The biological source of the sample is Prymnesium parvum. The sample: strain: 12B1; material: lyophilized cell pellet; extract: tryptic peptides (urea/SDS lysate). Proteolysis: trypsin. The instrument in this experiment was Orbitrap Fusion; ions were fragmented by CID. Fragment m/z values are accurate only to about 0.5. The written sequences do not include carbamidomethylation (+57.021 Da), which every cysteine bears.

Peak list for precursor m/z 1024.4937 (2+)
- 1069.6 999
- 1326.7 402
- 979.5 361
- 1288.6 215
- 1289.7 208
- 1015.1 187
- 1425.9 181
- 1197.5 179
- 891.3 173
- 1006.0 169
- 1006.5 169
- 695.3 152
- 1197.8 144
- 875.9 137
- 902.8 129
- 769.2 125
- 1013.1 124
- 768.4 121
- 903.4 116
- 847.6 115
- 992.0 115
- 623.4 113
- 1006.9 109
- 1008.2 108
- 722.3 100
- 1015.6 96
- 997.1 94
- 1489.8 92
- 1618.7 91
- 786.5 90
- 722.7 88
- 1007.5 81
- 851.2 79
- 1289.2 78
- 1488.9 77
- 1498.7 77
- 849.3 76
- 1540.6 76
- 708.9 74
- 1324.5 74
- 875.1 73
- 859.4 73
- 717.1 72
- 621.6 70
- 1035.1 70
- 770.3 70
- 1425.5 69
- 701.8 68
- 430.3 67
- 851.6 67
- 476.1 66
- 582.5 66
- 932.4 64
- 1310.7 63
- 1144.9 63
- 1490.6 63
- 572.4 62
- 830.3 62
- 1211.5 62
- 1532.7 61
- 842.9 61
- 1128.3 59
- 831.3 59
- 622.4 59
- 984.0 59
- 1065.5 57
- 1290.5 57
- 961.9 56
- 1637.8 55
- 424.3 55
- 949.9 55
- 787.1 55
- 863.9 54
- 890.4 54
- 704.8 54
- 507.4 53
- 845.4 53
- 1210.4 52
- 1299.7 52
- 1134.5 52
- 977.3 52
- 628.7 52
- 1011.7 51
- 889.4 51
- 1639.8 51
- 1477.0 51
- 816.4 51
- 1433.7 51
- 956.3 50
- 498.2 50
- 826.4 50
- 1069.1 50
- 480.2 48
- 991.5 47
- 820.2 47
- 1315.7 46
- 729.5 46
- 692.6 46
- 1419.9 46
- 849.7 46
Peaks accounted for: y4 at 480.2, y6 at 695.3, y9 at 1069.6, y10 at 1197.5, y11 at 1326.7, y12 at 1425.9, b5 at 623.4, b6 at 722.3, b7 at 851.6, b8 at 979.5, b14 at 1639.8, precursor-H2O++ at 1015.6
Best match: LYQAFVEQPNYSQAFSR
Reliability: 0.99
Chemical formula: C94H134N24O28; Theoretical neutral mass: 2046.9799 Da; Matched intensity: 29%; Cleavages seen: 7 of 16; Protein match: Auxin efflux carrier (AB1Y20_009525, A0AB34K0J7); Taxon: Prymnesium parvum; Precursor neutral mass: 2046.973 Da; Residues whose order the peaks leave open: L1-F5, P9-Y11, S12-Q13, F15-R17